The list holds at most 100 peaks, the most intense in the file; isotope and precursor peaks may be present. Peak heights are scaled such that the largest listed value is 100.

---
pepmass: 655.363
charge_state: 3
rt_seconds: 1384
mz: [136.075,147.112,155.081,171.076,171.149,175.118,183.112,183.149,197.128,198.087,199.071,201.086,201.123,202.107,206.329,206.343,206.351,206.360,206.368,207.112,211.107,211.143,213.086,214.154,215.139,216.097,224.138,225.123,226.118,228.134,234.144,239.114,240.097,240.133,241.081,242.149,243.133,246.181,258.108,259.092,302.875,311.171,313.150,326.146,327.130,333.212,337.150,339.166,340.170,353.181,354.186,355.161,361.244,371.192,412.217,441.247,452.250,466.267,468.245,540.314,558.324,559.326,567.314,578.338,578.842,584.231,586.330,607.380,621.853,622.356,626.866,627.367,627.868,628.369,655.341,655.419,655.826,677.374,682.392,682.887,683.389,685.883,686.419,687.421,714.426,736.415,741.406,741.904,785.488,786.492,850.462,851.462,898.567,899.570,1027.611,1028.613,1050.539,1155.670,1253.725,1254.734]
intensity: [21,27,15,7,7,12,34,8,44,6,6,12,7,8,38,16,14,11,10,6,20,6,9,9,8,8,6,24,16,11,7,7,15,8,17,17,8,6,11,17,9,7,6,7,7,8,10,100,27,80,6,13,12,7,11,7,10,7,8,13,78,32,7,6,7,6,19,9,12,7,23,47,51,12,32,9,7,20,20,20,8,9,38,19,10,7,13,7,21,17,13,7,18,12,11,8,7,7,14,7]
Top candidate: PVQMQQPGAELVKPGASVK
Confidence: high, 90%
Runners-up: none found
Modifications: none
Formula: C86H146N24O26S
Bonds covered: 11 of 18
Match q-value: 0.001
Measured neutral mass: 1963.067 Da
Fragment annotation:
147.112  y1
197.128  b2
198.087  int. GAS-H2O
216.097  int. GAS
226.118  int. PGA
240.097  int. GAE-H2O
246.181  y2
258.108  int. GAE
313.150  int. PGAS
333.212  y3
355.161  int. PGAE
371.192  int. GAEL
412.217  int. PGASV
468.245  int. PGAEL
540.314  y6-H2O
558.324  y6
559.326  y6 isotope
567.314  int. PGAELV
578.338  y12++
578.842  y12++ isotope
626.866  y13++
686.419  y7
687.421  y7 isotope
785.488  y8
786.492  y8 isotope
898.567  y9
899.570  y9 isotope
1027.611  y10
1028.613  y10 isotope
1155.670  y12

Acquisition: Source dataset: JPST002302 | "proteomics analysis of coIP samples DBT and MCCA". Organism(s): Mus musculus. Recorded for this sample: genotype: wild type; treatment: IgG control pull-down. Proteolysis was carried out with trypsin. Acquisition details: instrument Q Exactive, fragmentation HCD.